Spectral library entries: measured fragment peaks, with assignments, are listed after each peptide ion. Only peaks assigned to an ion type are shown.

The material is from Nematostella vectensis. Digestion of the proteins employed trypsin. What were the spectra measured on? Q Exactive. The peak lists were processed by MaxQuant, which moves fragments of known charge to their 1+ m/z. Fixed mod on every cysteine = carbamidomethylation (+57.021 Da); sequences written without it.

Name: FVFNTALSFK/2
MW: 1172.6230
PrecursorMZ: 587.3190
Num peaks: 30
84.081 8 Imm-K-NH3
86.097 38 Imm-L/I
87.056 2 Imm-N
120.081 100 Imm-F
129.102 12 y1-H2O
130.086 4 y1-NH3
147.113 7 y1
157.134 3 int AL-CO
173.092 2 int TA
173.129 4 int LS-CO
185.128 4 int AL
201.124 3 int LS
216.098 5 int NT
219.149 70 a2
247.144 17 b2
262.118 4 int FN
287.136 2 int NTA
294.181 5 y2
363.167 2 int FNT
381.212 13 y3
434.204 3 int FNTA
494.297 5 y4
565.332 6 y5
666.381 8 y6
763.398 2 y7-NH3
780.424 11 y7
909.479 3 y8-H2O
910.465 3 y8-NH3
927.493 34 y8
1026.561 2 y9
ID confidence: 0.99

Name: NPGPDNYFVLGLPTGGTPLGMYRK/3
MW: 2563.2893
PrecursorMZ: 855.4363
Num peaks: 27
195.077 3 b2-NH3
199.108 3 int PT
212.102 4 b2
313.150 2 int PTGG
414.197 2 int PTGGT
654.337 3 y5
758.307 2 b7
780.926 1 y15++
864.475 25 y7
965.504 2 y8
987.404 3 b9-NH3
1004.447 10 b9
1022.536 3 y9
1079.566 11 y10
1117.529 2 b10
1157.542 4 b11-NH3
1174.553 3 b11
1180.615 4 y11
1259.652 14 y12-H2O
1270.610 2 b12-NH3
1277.667 100 y12
1287.639 6 b12
1447.768 10 y14
1560.841 1 y15
1806.984 3 y17
2296.163 7 y21
2450.253 5 y23
ID confidence: 0.99

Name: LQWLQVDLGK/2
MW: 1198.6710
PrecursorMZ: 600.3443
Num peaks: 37
84.045 3 Imm-Q-NH3
84.081 5 Imm-K-NH3
86.097 100 Imm-L/I
101.071 7 Imm-Q
129.102 7 y1-H2O
130.086 3 y1-NH3
147.113 6 y1
159.092 11 Imm-W
186.123 3 y2-H2O
201.123 2 int DL-CO
204.134 11 y2
214.154 4 a2
225.123 21 b2-NH3
228.134 1 int QV
229.117 1 int DL
242.150 59 b2
272.175 7 int WL-CO
300.170 4 int WL
315.146 1 int QW
317.218 16 y3
343.160 4 int QVD
411.202 4 b3-NH3
428.228 17 b3
432.245 15 y4
456.243 4 int LQVD
471.256 1 y8-NH3++
527.297 1 int WLQV
531.315 14 y5
541.318 1 b4
641.363 3 y6-H2O
642.341 11 y6-NH3
659.371 15 y6
772.456 21 y7
941.509 1 y8-NH3
958.534 46 y8
1068.587 11 y9-H2O
1069.561 5 y9-NH3
ID confidence: 0.99

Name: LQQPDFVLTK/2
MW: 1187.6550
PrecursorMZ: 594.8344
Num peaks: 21
84.045 10 Imm-Q-NH3
84.081 19 Imm-K-NH3
86.097 100 Imm-L/I
101.071 13 Imm-Q
120.081 11 Imm-F
129.102 29 y1-H2O
130.086 9 y1-NH3
147.113 13 y1
185.165 4 int VL-CO
213.160 4 int VL
225.123 10 b2-NH3
226.118 4 int QP
242.150 29 b2
248.161 4 y2
361.245 8 y3
370.209 5 b3
819.460 29 y7
929.506 14 y8-H2O
930.491 19 y8-NH3
947.516 7 y8
1057.561 5 y9-H2O
ID confidence: 0.99

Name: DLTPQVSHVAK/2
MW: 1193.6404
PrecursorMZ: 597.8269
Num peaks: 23
84.045 8 Imm-Q-NH3
84.081 19 Imm-K-NH3
86.097 32 Imm-L/I
101.071 7 Imm-Q
110.072 21 Imm-H
129.102 32 y1-H2O
130.086 8 y1-NH3
143.118 2 int VA-CO
147.113 13 y1
171.113 3 int VA
201.123 32 a2
218.150 8 y2
226.119 8 int PQ
229.118 31 b2
325.185 3 int PQV
330.166 10 b3
474.766 3 y9-H2O++
541.307 6 y5
640.379 10 y6
648.347 9 int PQVSHV
768.444 3 y7
865.489 100 y8
966.538 18 y9
ID confidence: 0.99